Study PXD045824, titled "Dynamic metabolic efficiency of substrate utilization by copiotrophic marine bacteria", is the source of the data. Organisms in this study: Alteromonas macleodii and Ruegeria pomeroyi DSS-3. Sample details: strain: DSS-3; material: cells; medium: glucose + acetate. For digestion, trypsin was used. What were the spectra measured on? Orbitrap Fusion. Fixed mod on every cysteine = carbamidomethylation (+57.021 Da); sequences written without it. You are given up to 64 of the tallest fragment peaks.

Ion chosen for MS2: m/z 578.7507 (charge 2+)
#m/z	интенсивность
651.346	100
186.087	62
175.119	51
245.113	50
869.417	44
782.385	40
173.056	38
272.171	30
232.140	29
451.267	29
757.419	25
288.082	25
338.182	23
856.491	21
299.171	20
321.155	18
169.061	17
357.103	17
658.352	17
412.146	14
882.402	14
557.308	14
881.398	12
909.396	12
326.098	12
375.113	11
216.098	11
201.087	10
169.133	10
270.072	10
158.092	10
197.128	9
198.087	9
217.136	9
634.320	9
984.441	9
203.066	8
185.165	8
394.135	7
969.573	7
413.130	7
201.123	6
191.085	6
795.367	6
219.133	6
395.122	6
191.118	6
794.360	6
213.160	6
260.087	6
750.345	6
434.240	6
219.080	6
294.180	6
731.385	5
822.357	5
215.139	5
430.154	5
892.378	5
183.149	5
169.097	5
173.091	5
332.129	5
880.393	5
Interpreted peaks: 175.119 [y1] | 338.182 [y2] | 451.267 [y3] | 651.346 [y5] | 782.385 [y6] | 869.417 [y7] | 984.441 [y8] | 173.056 [b2] | 288.082 [b3] | 375.113 [b4] | 158.092 [y1-NH3] | 321.155 [y2-NH3] | 434.240 [y3-NH3] | 634.320 [y5-NH3] | 270.072 [b3-H2O] | 357.103 [b4-H2O] | 260.087 [a3] | 173.091 [AE-CO internal] | 191.085 [SM-CO internal] | 201.087 [AE internal] | 203.066 [DS internal] | 219.080 [SM internal] | 332.129 [MAE internal]
Assignment: DGDSMAEIYR
Match confidence: confident
PTMs: none | Elemental formula: C47H73N13O19S | Precursor mass error: +0.2 ppm | Protein: Zinc metalloprotease (SPO1668, Q5LSU8) | Position in protein: 92-101